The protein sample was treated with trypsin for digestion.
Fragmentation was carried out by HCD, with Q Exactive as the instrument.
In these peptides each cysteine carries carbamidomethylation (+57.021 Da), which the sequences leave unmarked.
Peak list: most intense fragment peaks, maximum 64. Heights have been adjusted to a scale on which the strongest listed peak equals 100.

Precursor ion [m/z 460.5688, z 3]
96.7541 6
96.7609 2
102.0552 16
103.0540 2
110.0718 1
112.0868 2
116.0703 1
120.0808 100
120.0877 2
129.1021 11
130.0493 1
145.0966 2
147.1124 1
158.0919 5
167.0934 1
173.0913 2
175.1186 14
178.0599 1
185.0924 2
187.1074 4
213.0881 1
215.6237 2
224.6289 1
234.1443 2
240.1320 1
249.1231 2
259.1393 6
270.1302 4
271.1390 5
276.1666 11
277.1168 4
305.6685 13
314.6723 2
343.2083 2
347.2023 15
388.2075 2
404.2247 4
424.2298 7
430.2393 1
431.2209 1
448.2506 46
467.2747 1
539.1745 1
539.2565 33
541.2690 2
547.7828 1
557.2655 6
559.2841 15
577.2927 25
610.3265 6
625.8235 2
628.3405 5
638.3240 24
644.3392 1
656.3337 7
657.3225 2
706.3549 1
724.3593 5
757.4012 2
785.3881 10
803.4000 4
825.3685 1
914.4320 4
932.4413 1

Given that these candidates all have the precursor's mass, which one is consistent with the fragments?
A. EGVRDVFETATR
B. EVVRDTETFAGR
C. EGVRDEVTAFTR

Choose A, EGVRDVFETATR.

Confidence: near certain, 99%
Peak identities: imm(F) 120.0808, y4 448.2506, b5-H2O 539.2565, y5 577.2927, b6-H2O 638.3240, a1 102.0552, y3 347.2023, y5-H2O 559.2841, y1 175.1186, y2 276.1666, b7-H2O 785.3881, b4-H2O 424.2298, b6 656.3337, b5 557.2655, y2-NH3 259.1393, y6 724.3593, a6 628.3405, y1-NH3 158.0919, b7 803.4000, b5-H2O++ 270.1302, internal FE 277.1168, b8-H2O 914.4320, y4-H2O++ 215.6237, internal TA 173.0913, y11++ 625.8235, internal TA-CO 145.0966, imm(R-NH3) 112.0868, internal FE-CO 249.1231, y4++ 224.6289, y4-H2O 430.2393, b8 932.4413, y4-NH3 431.2209, y6-H2O 706.3549, y9++ 547.7828